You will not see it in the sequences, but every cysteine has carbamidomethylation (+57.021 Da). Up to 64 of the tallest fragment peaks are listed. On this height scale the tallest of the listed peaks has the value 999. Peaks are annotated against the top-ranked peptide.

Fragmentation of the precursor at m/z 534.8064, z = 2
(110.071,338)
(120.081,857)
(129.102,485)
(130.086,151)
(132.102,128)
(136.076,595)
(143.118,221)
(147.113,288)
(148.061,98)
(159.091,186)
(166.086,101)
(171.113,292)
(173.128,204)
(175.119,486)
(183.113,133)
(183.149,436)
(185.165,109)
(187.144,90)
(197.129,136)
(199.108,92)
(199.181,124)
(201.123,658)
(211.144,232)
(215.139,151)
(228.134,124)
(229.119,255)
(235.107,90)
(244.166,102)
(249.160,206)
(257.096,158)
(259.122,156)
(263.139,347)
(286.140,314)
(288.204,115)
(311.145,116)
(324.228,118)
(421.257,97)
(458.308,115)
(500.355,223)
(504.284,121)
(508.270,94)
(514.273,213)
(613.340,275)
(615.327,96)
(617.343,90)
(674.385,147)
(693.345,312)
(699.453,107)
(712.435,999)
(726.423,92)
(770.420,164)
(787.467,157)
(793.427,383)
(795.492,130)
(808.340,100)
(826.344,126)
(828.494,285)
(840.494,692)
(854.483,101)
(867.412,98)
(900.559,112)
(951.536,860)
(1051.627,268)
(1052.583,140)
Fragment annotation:
175.119,y1
201.123,a2
229.119,b2
286.140,b3
500.355,y4
712.435,y6
840.494,y8
Best match: DLGAPDIIVR (almost certain)
Monoisotopic mass: 1067.5975 Da
Share of listed intensity explained: 24%
Bond coverage: 5 of 9
Neutral mass: 1067.598 Da
Specificity: one end was not made by the enzyme

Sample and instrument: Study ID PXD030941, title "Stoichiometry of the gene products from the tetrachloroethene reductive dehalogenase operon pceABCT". Protease used: trypsin. Instrument of acquisition: Orbitrap Exploris 480.